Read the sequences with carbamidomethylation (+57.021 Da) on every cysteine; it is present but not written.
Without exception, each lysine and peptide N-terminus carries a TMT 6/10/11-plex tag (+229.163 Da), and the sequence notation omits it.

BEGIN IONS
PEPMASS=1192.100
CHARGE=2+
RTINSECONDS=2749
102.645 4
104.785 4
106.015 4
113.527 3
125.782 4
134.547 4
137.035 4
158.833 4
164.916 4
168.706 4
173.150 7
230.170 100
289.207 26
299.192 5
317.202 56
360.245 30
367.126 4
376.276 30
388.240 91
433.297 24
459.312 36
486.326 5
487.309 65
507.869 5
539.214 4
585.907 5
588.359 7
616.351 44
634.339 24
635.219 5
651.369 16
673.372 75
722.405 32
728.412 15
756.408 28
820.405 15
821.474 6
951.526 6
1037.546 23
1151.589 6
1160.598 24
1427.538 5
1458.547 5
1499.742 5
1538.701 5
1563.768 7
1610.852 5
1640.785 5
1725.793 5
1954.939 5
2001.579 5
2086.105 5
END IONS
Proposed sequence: SAVEGM[+15.9949]PSNLDSEVAW[+31.9898]GK (0.90)
Modifications: oxidation on M6 and dioxidation on W16; Matched intensity: 79%; Bonds covered: 12 of 17; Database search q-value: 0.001; From protein: Dystrophin (Dmd, P11531); Protein positions: 1600-1617; Neutral mass: 2382.185 Da
Matched peaks: 376.276: y1, 433.297: y2, 651.369: y3, 722.405: y4, 821.474: y5, 1037.546: y7, 317.202: b1, 388.240: b2, 487.309: b3, 616.351: b4, 673.372: b5, 820.405: b6, 634.339: y3-17, 756.408: b6-64, 289.207: a1, 360.245: a2, 459.312: a3, 588.359: a4, 230.170: whole tag

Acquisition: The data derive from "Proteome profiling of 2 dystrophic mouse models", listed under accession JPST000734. Species of origin: Mus musculus. The sample: strain: C57BL/6 background; material: tibialis anterior muscle; health: mixed: healthy and Duchenne muscular dystrophy models; time: 16 weeks of age; multiplexed genotypes: wild type, mdx, mdx52 (3 mice each); fraction: IEF fraction 26. Protein digestion was performed with trypsin. MS2 spectra: HCD, acquired on Q Exactive.